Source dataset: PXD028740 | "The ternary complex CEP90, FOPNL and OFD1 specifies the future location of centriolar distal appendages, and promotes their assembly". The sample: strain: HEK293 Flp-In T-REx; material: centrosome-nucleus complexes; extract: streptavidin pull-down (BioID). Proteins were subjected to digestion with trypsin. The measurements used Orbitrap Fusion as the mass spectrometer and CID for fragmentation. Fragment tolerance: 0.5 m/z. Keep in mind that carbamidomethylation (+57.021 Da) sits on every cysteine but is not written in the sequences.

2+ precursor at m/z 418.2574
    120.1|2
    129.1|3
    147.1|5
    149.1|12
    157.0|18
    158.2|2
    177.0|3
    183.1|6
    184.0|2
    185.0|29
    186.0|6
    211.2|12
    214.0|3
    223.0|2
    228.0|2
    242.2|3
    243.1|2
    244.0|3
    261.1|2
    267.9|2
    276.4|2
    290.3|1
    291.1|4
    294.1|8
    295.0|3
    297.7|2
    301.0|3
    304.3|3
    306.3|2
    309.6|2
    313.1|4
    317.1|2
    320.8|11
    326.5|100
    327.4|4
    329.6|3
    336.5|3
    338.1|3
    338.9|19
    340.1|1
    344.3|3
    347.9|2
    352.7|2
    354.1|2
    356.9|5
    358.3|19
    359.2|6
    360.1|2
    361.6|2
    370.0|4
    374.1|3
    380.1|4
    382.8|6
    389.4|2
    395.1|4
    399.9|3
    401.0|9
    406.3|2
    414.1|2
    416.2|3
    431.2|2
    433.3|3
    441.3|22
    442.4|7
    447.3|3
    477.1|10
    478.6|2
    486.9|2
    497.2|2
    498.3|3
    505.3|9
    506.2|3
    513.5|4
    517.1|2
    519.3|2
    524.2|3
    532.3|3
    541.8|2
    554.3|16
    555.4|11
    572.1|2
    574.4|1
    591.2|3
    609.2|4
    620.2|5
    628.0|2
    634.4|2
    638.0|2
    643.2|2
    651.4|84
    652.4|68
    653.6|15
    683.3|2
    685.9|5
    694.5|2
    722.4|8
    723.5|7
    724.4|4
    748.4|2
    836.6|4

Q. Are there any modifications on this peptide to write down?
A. Negative.

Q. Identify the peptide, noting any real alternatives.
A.
#1 LAPLFFK 99%

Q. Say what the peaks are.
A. 129.1 y1-H2O; 147.1 y1; 157.0 a2; 185.0 b2; 294.1 y2; 326.5 y5^2; 395.1 b4; 441.3 y3; 442.4 y3 M+1; 524.2 b5-H2O; 554.3 y4; 651.4 y5; 722.4 y6

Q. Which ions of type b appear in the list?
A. b2 and b4.

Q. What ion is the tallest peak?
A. The ion at m/z 326.5 is y5^2, corresponding to the last 5 residues (PLFFK), charge 2+.